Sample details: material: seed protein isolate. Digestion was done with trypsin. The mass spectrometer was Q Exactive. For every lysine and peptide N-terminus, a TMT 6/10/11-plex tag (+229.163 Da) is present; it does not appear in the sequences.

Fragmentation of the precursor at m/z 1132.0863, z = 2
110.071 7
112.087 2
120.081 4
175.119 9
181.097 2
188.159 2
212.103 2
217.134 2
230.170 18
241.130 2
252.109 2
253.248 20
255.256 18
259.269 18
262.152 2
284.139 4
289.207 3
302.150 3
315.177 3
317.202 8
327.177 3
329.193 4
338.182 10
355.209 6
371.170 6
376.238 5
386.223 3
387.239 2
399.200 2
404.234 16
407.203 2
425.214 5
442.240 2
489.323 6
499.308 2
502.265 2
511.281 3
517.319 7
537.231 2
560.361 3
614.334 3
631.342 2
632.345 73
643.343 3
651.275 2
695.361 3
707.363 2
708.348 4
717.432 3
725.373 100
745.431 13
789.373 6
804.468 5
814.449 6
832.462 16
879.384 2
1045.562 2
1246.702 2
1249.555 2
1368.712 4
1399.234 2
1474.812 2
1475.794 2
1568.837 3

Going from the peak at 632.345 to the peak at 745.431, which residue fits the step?
The gap amounts to 113.086; the matching residue is leucine or isoleucine (L/I) at residue mass 113.084.

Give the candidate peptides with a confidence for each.
SSIDISPFGLLDPWSPM[Oxidation]R [firm]

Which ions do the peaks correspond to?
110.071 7 none
112.087 2 immonium R-NH3
120.081 4 immonium F
175.119 9 y1
181.097 2 none
188.159 2 none
212.103 2 none
217.134 2 none
230.170 18 cleaved tag
241.130 2 none
252.109 2 none
253.248 20 none
255.256 18 none
259.269 18 none
262.152 2 none
284.139 4 none
289.207 3 a1
302.150 3 PFG internal
315.177 3 none
317.202 8 b1
327.177 3 none
329.193 4 none
338.182 10 none
355.209 6 y3-CH4SO
371.170 6 PWS internal
376.238 5 a2
386.223 3 b2-H2O
387.239 2 none
399.200 2 none
404.234 16 b2
407.203 2 none
425.214 5 none
442.240 2 y4-CH4SO
489.323 6 a3
499.308 2 b3-H2O
502.265 2 none
511.281 3 none
517.319 7 b3
537.231 2 none
560.361 3 none
614.334 3 b4-H2O
631.342 2 none
632.345 73 b4
643.343 3 PFGLLD internal
651.275 2 none
695.361 3 none
707.363 2 none
708.348 4 none
717.432 3 a5
725.373 100 y6-CH4SO
745.431 13 b5
789.373 6 y6
804.468 5 a6
814.449 6 b6-H2O
832.462 16 b6
879.384 2 none
1045.562 2 none
1246.702 2 none
1249.555 2 none
1368.712 4 none
1399.234 2 none
1474.812 2 b12
1475.794 2 none
1568.837 3 none